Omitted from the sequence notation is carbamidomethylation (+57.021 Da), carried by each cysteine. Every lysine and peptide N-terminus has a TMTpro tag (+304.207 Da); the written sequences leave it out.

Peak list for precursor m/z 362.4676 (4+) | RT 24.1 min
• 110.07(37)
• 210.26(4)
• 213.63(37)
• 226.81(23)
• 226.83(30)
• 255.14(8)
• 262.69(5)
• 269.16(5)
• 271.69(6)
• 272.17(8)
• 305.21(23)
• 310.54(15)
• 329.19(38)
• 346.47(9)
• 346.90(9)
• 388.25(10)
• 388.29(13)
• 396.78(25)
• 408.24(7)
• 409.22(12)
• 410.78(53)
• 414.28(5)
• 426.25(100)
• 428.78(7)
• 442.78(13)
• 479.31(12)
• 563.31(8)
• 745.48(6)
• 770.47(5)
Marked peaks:
mz,ion
110.07,imm. H
213.63,y4²⁺
255.14,y2-NH3
272.17,y2
305.21,intact tag
329.19,y3
346.47,prec-CH4SO⁴⁺
409.22,y4-NH3
426.25,y4
442.78,b2²⁺
563.31,y5
Ranking:
1. M(+15.99)KHPGPR (prob. 99%)
Modifications: oxidation on M1 | Elemental formula: C51[13C]14H109N15[15N]4O15S | Calculated monoisotopic mass: 1445.8422 Da | Bond coverage: 4 of 6 | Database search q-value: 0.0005 | Protein: Uncharacterized protein (Bd0738, Q6MPV2) | Location: 43-49 | Species: Bdellovibrio bacteriovorus | Order taken from the database: M1-K2, P6-R7

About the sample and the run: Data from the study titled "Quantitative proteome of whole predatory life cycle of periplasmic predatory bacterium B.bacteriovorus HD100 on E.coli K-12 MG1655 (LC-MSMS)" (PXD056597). Source species: Bdellovibrio bacteriovorus HD100. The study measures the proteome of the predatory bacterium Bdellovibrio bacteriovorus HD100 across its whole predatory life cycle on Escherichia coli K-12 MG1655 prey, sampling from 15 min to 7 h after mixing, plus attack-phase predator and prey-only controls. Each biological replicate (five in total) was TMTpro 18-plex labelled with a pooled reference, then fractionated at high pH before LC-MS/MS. Sample details: strain: HD100 and K-12 MG1655; material: cell pellet; genotype: wild type; medium: Ca/HEPES buffer. Protein digestion was performed with trypsin. Note that the instrument was Orbitrap Fusion Lumos.